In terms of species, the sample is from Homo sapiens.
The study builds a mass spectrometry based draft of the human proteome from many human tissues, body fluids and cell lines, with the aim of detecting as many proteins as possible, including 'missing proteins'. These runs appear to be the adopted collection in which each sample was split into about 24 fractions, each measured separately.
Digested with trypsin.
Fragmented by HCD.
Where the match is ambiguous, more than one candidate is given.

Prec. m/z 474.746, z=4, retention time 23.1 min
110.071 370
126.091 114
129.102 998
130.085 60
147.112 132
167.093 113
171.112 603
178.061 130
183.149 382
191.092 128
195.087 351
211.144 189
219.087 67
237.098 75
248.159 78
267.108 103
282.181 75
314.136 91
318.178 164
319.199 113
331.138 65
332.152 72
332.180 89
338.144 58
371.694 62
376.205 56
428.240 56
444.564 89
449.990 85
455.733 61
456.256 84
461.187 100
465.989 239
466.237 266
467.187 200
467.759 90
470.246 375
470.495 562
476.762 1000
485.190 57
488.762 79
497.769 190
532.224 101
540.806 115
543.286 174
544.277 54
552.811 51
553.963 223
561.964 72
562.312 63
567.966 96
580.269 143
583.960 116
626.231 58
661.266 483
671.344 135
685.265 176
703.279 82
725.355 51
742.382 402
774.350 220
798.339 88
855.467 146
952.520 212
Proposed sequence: GHHEAEIK(ac)PLAQSHATK
Confidence: highly likely
Intensity explained: 71%; Cleavages seen: 14 of 16; Taxon: Homo sapiens; Residues whose order the peaks leave open: G1-H2, H3-E4
Ion assignments:
476.762: y9^2
129.102: y1-18
470.495: p-17^4
661.266: b6
742.382: y7
183.149: PL-28 internal
470.246: p-18^4
110.071: imm. H
195.087: b2
774.350: b7
952.520: y9
467.187: HEAE internal
211.144: PL internal
543.286: y5
318.178: y9^3
855.467: y8
671.344: y6
147.112: y1
583.960: b16^3
126.091: imm. K(ac)-17
319.199: y3
167.093: a2
267.108: HE internal
532.224: b5
461.187: b4
567.966: y15^3
314.136: b3-18
467.759: y9-18^2
456.256: y4
248.159: y2
282.181: PLA internal
331.138: b6^2
371.694: y7^2
130.085: y1-17
338.144: HEA internal
428.240: y8^2
725.355: y7-17
552.811: y10-18^2